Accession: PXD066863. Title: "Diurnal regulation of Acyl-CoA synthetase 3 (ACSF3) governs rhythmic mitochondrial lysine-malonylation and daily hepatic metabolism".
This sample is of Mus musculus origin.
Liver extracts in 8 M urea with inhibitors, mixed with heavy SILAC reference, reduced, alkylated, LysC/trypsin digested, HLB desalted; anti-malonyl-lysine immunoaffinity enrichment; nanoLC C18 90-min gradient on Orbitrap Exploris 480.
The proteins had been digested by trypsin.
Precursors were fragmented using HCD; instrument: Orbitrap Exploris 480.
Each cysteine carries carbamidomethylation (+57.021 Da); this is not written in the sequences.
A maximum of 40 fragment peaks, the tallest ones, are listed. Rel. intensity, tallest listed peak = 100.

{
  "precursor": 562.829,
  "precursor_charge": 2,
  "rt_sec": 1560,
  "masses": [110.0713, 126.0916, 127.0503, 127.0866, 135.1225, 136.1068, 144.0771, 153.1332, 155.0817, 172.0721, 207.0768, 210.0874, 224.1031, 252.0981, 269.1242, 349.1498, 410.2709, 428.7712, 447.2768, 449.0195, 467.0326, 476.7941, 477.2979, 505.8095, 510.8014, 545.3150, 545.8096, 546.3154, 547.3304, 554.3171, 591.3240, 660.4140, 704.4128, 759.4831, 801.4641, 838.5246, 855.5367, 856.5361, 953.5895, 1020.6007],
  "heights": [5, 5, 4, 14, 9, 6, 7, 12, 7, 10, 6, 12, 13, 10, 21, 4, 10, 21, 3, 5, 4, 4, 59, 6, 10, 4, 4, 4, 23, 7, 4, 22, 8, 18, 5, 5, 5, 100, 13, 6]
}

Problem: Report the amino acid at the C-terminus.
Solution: K = lysine.

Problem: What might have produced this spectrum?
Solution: NGPPVIHSGIK[+6.0201] 99%

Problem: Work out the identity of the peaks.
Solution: 856.5361 is y(8), 477.2979 is y(9)(2+), 547.3304 is y(5), 660.4140 is y(6), 269.1242 is b(3), 428.7712 is y(8)(2+), 759.4831 is y(7), 127.0866 is int(GP-CO), 953.5895 is y(9), 153.1332 is y(1), 410.2709 is y(4), 252.0981 is b(3)-NH3, 172.0721 is b(2), 135.1225 is y(1)-H2O, 155.0817 is int(GP), 144.0771 is a(2), 554.3171 is prec-NH3(2+), 505.8095 is y(10)(2+), 136.1068 is y(1)-NH3, 838.5246 is y(8)-H2O, 110.0713 is imm. H, 349.1498 is b(4)-NH3, 591.3240 is int(PVIHSG)